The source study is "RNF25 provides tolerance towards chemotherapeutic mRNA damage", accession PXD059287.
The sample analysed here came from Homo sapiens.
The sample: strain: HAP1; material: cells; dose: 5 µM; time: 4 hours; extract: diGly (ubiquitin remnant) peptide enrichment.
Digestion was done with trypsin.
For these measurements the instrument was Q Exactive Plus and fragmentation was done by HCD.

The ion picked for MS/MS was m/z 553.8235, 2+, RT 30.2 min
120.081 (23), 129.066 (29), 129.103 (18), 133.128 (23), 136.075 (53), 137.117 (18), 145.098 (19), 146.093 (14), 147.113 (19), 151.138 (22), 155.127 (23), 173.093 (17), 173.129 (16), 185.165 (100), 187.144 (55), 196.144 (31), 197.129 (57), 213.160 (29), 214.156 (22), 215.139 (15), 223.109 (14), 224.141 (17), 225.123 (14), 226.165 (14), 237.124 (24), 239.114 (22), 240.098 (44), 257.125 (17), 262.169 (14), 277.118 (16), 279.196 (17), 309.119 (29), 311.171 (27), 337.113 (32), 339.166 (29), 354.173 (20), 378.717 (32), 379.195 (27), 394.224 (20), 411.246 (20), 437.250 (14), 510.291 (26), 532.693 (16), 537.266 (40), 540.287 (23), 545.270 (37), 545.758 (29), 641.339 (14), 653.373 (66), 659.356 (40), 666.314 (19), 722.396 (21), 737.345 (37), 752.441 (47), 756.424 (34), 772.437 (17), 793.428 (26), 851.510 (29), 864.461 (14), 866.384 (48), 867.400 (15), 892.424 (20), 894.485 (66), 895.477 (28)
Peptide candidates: {"LVTANTIDQK[Label:2H(4)]": "99%"}
Mods: a SILAC label on K10
Intensity explained: 19%
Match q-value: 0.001
Protein match: Lymphoid-specific helicase (HELLS, Q9NRZ9)
Organism: Homo sapiens
Measured neutral mass: 1105.632 Da
Peak annotations:
ion	m/z
y(1)-H2O	133.128
y(1)	151.138
a(2)	185.165
b(2)	213.160
y(2)-NH3	262.169
y(2)	279.196
y(3)	394.224
y(6)	722.396
y(7)	793.428
y(8)	894.485